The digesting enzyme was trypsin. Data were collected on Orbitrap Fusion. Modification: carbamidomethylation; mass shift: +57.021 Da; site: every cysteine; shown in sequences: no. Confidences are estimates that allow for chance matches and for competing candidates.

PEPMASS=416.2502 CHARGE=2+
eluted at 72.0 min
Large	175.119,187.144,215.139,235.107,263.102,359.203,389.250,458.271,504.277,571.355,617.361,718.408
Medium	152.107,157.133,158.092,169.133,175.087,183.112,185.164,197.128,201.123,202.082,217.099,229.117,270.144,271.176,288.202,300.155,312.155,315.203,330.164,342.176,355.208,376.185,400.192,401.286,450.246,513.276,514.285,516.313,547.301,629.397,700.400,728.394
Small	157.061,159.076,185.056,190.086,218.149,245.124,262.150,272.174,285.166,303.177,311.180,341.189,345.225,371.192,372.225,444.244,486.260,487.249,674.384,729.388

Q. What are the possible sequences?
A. LTLDTLR
Confidence: near certain
Alternatives: none in contention

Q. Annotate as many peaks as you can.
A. 617.361 [y5], 175.119 [y1], 718.408 [y6], 187.144 [a2], 389.250 [y3], 504.277 [y4], 215.139 [b2], 197.128 [b2-18], 201.123 [int(LD-28)], 229.117 [int(LD)], 158.092 [y1-17], 271.176 [y2-17], 288.202 [y2], 330.164 [int(TLD)], 700.400 [y6-18], 312.155 [int(TLD-18)], 372.225 [y3-17], 487.249 [y4-17]
Apparently also in the isolation window: DFLVPSR, charge 2, m/z 417.23; its peaks: 262.150 [y2], 263.102 [b2], 359.203 [y3], 376.185 [b3], 458.271 [y4], 571.355 [y5]